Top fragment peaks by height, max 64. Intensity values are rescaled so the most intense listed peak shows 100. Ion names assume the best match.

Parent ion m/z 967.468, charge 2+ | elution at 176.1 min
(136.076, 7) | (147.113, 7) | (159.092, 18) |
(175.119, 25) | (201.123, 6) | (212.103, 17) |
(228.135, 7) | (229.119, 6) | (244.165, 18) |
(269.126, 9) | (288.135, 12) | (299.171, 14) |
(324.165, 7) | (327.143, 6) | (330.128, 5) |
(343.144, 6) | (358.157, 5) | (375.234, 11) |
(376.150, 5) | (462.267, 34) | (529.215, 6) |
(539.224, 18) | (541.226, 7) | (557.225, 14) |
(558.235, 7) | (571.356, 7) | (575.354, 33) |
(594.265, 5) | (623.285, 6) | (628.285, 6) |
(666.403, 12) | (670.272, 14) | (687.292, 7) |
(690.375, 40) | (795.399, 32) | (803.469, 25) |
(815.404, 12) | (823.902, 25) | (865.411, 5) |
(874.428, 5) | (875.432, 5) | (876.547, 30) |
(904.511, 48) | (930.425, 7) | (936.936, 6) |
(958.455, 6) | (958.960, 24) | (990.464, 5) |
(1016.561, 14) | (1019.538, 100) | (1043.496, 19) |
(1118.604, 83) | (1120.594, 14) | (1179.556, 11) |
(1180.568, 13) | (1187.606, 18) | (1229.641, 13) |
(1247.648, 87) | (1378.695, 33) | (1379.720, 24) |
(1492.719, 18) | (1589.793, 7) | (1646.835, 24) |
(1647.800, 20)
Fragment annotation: y1 +R at 175.12 | y3 +SI at 375.23 | y4 +S at 462.27 | y5 +I at 575.35 | y6 +D at 690.38 | y7 +L at 803.47 | y8 +T at 904.51 | y9 +D at 1019.54 | y10 +V at 1118.60 | y11 +E at 1247.65 | y12 +M at 1378.70 | y13 +N at 1492.72 | y14 +P at 1589.79 | y14++ at 795.40 | y15 +G at 1646.84 | y15++ at 823.90 | y16++ +T at 874.43 | b2 +WT at 288.14 | b6 at 687.29 | y11-H2O at 1229.64 | y15-NH3++ at 815.40 | y16-H2O++ at 865.41 | b3-H2O at 327.14 | b5-NH3 at 539.22 | b6-NH3 at 670.27 | prec-H2O++ at 958.46 | prec-NH3++ at 958.96 | int. IS at 201.12 | int. PN at 212.10 | int. EV at 229.12 | int. GPN at 269.13 | int. PNM at 343.14 | imm W at 159.09
Assignment: WTGPNMEVDTLDISSIR - 99%
Mods: none
Formula: C83H132N22O29S
Calculated monoisotopic mass: 1932.9251 Da
Share of listed intensity explained: 71%
From protein: 1-phosphatidylinositol 4,5-bisphosphate phosphodiesterase beta-3 (PLCB3, Q01970)
Protein positions: 54-70
Taxon: Homo sapiens
Residues whose order the peaks leave open: S15-I16

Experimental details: Sample origin: Homo sapiens. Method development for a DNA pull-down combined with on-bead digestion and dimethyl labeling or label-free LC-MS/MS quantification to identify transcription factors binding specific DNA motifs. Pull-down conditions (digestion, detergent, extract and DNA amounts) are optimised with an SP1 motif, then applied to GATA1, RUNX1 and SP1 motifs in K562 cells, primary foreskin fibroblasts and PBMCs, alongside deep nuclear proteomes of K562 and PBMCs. The sample: material: peripheral blood mononuclear cell nuclear extract; treatment: none (nuclear proteome); extract: nuclear extract, FASP digest; method: label-free, SAX fractionation; fraction: SAX pH 3. The data were collected using HCD fragmentation.